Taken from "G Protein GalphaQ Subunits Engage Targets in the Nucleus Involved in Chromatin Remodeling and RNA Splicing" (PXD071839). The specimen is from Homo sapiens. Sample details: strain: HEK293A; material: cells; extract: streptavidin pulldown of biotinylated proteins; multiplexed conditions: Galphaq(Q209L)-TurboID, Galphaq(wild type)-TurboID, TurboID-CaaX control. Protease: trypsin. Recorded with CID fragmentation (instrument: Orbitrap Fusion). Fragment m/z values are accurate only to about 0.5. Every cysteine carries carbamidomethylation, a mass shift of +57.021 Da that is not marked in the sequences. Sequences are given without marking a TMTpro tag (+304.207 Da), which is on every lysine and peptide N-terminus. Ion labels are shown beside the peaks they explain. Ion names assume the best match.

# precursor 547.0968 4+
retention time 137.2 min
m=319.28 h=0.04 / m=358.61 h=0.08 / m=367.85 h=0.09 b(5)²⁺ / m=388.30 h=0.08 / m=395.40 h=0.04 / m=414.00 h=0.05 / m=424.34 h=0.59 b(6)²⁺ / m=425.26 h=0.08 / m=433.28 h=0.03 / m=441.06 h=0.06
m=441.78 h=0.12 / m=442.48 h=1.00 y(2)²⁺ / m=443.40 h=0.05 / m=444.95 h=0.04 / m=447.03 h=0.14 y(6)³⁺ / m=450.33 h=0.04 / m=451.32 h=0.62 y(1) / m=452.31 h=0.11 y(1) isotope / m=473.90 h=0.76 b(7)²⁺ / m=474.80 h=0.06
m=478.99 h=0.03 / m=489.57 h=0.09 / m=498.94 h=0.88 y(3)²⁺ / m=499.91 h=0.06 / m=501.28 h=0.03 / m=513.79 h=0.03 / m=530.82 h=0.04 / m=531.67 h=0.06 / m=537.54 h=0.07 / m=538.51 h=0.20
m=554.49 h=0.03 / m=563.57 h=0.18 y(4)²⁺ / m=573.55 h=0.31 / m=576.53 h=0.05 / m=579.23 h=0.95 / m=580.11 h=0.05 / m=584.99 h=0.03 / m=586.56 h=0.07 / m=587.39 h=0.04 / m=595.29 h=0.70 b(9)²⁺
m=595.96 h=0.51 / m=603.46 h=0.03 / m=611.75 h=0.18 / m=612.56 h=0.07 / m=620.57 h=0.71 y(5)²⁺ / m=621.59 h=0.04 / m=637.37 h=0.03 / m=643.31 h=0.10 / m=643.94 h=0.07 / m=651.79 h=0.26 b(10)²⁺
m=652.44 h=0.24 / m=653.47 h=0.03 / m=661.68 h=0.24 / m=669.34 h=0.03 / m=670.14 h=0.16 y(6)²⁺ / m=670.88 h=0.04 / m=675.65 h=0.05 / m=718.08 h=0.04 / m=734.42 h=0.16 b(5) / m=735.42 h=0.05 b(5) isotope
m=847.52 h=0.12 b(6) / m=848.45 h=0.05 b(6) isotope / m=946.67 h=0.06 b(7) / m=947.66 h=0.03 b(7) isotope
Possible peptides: {"SIASAIVNELKK": 0.99}
Modified residues: only the fixed ones; Theoretical neutral mass: 2184.3663 Da; Error: -3.8 ppm; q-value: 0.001; Protein match: Dual E2 ubiquitin-conjugating enzyme/E3 ubiquitin-protein ligase BIRC6 (BIRC6, Q9NR09); Protein positions: 230-241; Order not fixed by the main ion series: S1-A5